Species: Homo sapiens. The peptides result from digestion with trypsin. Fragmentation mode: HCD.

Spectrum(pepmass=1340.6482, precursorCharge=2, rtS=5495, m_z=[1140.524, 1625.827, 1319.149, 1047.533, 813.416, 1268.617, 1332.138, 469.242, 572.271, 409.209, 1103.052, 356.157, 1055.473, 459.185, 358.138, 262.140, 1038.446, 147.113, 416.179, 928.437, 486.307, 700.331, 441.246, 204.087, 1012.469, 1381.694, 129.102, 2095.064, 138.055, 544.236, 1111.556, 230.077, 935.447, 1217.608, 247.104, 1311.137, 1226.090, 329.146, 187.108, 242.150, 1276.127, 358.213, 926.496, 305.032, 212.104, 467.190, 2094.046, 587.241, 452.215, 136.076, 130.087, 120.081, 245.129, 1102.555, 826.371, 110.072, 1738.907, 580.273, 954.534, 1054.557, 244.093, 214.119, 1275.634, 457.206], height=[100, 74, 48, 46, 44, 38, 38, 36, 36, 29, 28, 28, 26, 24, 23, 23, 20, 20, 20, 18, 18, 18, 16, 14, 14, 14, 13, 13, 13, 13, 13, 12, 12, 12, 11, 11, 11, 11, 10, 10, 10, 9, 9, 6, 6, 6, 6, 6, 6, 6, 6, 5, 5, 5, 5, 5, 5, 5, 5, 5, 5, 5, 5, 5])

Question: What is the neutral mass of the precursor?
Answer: 2679.282 Da, i.e. (m/z − 1.00728) × 2.

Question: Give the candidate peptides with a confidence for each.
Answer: {"(+43.01)-SVNDQPSGNLPFLKPDDIQYFDK": "99%"}

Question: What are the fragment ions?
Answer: 1140.52 y9 | 1625.83 y13 | 1047.53 y18++ | 813.42 y6 | 1268.62 y10 | 1332.14 parent-NH3++ | 469.24 int. PSGNL | 572.27 y4 | 409.21 y3 | 1103.05 y19-NH3++ | 356.16 int. PSGN | 1055.47 b10 | 459.19 b4 | 358.14 int. NDQ | 262.14 y2 | 1038.45 b10-NH3 | 147.11 y1 | 928.44 y7 | 486.31 int. PFLK | 700.33 y5 | 1381.69 y11 | 129.10 y1-H2O | 2095.06 y18 isotope | 1111.56 y19++ | 230.08 int. ND | 1226.09 y21++ | 329.15 int. VND | 242.15 int. IQ | 1276.13 y22++ isotope | 358.21 int. LPF | 212.10 b2-H2O | 2094.05 y18 | 587.24 b5 | 136.08 Imm-Y | 130.09 y1-NH3 | 120.08 Imm-F | 245.13 int. PF | 1102.56 y19-H2O++ | 1738.91 y14 | 244.09 int. DQ | 214.12 int. VN | 1275.63 y22++ | 457.21 int. VNDQ

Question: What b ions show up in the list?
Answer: b4, b5 and b10.

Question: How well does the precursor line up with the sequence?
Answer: That is an error of +0.1 ppm, since the calculated m/z is 1340.6481.

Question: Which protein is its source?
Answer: Splicing factor 3B subunit 1 (SF3B1, O75533), residues 455 to 477.

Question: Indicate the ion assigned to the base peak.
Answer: Identity of m/z 1140.524: y9 - the last 9 residues (PDDIQYFDK), charge 1+.